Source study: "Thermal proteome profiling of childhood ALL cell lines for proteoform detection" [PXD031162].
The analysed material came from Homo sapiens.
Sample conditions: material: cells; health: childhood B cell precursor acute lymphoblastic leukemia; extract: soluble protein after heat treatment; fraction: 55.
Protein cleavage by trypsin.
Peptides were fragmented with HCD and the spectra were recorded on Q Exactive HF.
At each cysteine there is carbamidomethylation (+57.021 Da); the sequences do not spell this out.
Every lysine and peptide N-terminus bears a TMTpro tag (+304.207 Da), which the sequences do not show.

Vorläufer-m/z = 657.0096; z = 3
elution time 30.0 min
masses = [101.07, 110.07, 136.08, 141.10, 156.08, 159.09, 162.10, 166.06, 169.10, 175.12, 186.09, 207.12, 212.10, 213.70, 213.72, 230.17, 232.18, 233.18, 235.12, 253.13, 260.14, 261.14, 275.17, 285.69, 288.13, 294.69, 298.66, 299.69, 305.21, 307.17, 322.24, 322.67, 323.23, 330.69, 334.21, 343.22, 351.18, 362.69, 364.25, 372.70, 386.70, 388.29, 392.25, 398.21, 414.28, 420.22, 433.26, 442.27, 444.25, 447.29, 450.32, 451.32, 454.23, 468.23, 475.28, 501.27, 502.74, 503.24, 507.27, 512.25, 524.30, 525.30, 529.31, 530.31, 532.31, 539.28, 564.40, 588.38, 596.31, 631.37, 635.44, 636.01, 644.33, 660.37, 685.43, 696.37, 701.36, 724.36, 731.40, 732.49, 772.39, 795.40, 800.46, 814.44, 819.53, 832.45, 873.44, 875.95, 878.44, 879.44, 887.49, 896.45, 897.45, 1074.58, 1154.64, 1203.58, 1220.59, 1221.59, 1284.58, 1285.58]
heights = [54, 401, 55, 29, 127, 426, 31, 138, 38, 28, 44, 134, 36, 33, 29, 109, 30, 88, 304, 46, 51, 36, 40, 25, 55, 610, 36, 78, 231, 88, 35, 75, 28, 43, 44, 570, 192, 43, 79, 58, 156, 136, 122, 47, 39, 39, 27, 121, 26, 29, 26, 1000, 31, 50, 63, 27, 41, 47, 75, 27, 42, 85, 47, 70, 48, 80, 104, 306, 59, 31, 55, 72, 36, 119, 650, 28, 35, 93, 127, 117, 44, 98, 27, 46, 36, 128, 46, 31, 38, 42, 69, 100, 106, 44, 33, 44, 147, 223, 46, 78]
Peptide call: SM[+15.9949]GQATWSDPHK
Match confidence: 0.99
PTMs: oxidation on M2
Theoretical neutral mass: 1968.0020 Da
Explained intensity: 63%
Backbone bonds with an ion: 11 of 11
From protein: L-xylulose reductase (DCXR, Q7Z4W1)
Protein positions: 185-196
Taxon: Homo sapiens
Termini: one end was not made by the enzyme
Residues the ladder does not order: none
Fragment assignments: 101.07 [immonium Q] | 110.07 [immonium H] | 159.09 [immonium W] | 186.09 [int GQ] | 207.12 [int PH-28] | 235.12 [int PH] | 260.14 [int TW-28] | 288.13 [int TW] | 294.69 [y2^2] | 305.21 [tag ion] | 343.22 [y3^2] | 364.25 [a1] | 392.25 [b1] | 444.25 [y5^2] | 451.32 [y1] | 475.28 [b2-64] | 532.31 [b3-64] | 539.28 [b2] | 588.38 [y2] | 596.31 [b3] | 660.37 [b4-64] | 685.43 [y3] | 696.37 [a4] | 724.36 [b4] | 731.40 [b5-64] | 795.40 [b5] | 800.46 [y4] | 832.45 [b6-64] | 878.44 [b6-18] | 879.44 [b6-18 13C] | 887.49 [y5] | 896.45 [b6] | 897.45 [b6 13C] | 1220.59 [b9-64] | 1284.58 [b9]